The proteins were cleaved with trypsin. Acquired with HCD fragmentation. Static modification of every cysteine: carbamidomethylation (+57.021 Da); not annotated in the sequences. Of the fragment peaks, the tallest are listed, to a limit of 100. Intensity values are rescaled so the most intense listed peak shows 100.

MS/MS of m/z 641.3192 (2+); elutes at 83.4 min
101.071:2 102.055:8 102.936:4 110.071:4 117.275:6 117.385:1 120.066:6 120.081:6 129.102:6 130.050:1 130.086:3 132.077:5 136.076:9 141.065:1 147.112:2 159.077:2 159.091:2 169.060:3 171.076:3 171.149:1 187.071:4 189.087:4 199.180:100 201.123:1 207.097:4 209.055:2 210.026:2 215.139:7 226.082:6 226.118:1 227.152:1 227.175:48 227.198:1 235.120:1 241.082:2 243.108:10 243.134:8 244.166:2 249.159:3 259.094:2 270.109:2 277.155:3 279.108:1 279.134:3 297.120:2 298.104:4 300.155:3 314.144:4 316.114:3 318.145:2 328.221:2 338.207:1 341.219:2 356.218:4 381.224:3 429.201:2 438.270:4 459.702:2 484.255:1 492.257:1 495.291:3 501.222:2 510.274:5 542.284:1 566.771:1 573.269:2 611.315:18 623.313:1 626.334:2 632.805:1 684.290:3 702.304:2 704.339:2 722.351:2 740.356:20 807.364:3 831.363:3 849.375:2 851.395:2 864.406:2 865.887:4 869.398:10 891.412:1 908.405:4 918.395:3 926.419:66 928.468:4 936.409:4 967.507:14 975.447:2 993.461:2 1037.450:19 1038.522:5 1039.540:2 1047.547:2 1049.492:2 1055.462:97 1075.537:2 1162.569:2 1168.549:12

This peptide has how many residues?
Peptide length = 11 residues.

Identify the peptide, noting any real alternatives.
LLEGEETRFST (99%)

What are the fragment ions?
y1-H2O = 102.055, y1 = 120.066, imm F = 120.081, int. EG-CO = 159.077, int. EG-H2O = 169.060, int. EG = 187.071, y2-H2O = 189.087, a2 = 199.180, y2 = 207.097, int. LE-CO = 215.139, b2 = 227.175, int. EE-H2O = 241.082, int. LE = 243.134, int. EE = 259.094, int. EGE-H2O = 298.104, int. LEG = 300.155, int. EGE = 316.114, a3 = 328.221, b3-H2O = 338.207, b3 = 356.218, y4-H2O = 492.257, b5 = 542.284, b10-NH3²⁺ = 573.269, y5 = 611.315, precursor-NH3²⁺ = 632.805, y6-H2O = 722.351, y6 = 740.356, y7-H2O = 851.395, y7 = 869.398, y8-H2O = 908.405, y8 = 926.419, b8 = 928.468, y9-H2O = 1037.450, a9 = 1047.547, y9 = 1055.462, b9 = 1075.537, b10 = 1162.569, y10 = 1168.549

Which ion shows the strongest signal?
At m/z 199.180 the ion is a2, which denotes the first 2 residues (LL), charge 1+, minus CO.